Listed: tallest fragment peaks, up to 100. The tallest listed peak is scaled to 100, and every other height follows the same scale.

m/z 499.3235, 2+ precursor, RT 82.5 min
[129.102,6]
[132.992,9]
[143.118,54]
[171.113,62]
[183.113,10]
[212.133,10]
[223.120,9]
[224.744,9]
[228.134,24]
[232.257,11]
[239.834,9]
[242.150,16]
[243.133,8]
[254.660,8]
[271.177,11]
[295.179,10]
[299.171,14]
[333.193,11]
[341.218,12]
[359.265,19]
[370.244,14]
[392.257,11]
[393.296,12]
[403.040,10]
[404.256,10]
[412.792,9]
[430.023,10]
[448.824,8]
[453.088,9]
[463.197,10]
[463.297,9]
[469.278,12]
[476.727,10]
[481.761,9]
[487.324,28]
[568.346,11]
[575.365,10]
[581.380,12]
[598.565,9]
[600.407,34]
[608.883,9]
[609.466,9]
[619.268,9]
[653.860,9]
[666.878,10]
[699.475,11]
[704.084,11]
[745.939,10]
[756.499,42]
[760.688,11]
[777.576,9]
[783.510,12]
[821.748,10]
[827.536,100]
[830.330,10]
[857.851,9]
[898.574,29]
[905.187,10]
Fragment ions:
ion	m/z
y3 +VIK	359.265
y5 +GA	487.324
y6 +L	600.407
y7 +V	699.475
y8 +G	756.499
y9 +A	827.536
y10 +A	898.574
b2 +VA	171.113
b3 +A	242.150
b4 +G	299.171
b7 +VLG	568.346
y1-H2O	129.102
a2	143.118
a4	271.177
internal AGV	228.134
internal AGVL	341.218
Possible peptides: {"VAAGVLGAVIK": 0.99}
PTMs: none; Theoretical neutral mass: 996.6332 Da; Matched intensity: 53%; From protein: Gfo/Idh/MocA-like oxidoreductase N-terminal domain-containing protein (CHLRE_01g023300v5, A0A2K3E697); Location: 155-165; Neutral mass: 996.632 Da; Residues whose order the peaks leave open: V9-K11

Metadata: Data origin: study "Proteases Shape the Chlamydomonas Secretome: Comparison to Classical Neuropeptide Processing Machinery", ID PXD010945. Species sampled: Chlamydomonas reinhardtii. Soluble secretome of mating Chlamydomonas reinhardtii gametes (plus and minus mixed) was analysed to find proteases and cleaved extracellular matrix proteins such as pherophorins. Proteins were fractionated by SDS-PAGE gel slices and identified by LC-MS/MS. Runs are replicate secretome preparations without a comparison between conditions. Sample conditions: material: soluble secretome of mating gametes; extract: SDS-PAGE gel slice, tryptic digest. Proteins were cut into peptides with trypsin. What were the spectra measured on? Orbitrap Fusion.